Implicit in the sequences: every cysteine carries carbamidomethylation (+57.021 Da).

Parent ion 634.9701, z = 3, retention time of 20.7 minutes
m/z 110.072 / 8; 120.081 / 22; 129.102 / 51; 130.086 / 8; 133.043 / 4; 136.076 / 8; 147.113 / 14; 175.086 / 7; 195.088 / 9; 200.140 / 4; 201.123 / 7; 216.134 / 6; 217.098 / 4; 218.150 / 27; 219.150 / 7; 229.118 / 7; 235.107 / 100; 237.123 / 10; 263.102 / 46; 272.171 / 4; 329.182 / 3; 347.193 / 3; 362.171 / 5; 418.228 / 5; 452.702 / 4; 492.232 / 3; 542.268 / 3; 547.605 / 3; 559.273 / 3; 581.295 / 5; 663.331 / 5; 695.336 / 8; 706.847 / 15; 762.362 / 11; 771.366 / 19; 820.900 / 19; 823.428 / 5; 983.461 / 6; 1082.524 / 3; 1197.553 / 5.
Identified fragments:
y1 147.113
y2 218.150
y3 347.193
y4 418.228
y5 581.295
y6 695.336
y7 823.428
y8 983.461
y8 2+ 492.232
y9 1082.524
y10 1197.553
y11 2+ 663.331
y12 2+ 706.847
y13 2+ 771.366
y14 2+ 820.900
y14 3+ 547.605
b2 263.102
b3 362.171
y1-H2O 129.102
y1-NH3 130.086
y2-H2O 200.140
y2-NH3 201.123
y3-H2O 329.182
y13-H2O 2+ 762.362
a2 235.107
SK internal 216.134
VE internal 229.118
immonium F 120.081
immonium C(cam) 133.043
immonium Y 136.076
Rank 1: DFVESKDVCKNYAEAK
Probability correct: 0.99
Formula: C82H127N21O29S; Theoretical neutral mass: 1901.8829 Da; Precursor error: +2.9 ppm; From protein: Albumin (ALB, P02768); Residues: 332-347; Taxon: Homo sapiens; Neutral mass: 1901.888 Da

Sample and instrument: Sample source (organism): Homo sapiens. Recorded for this sample: material: urine; clinical group: healthy; extract: protein fraction (ultrafiltration retentate, digested); fraction: fraction 7-9; method: LC-MS/MS, Q Exactive. How were the ions fragmented? By HCD.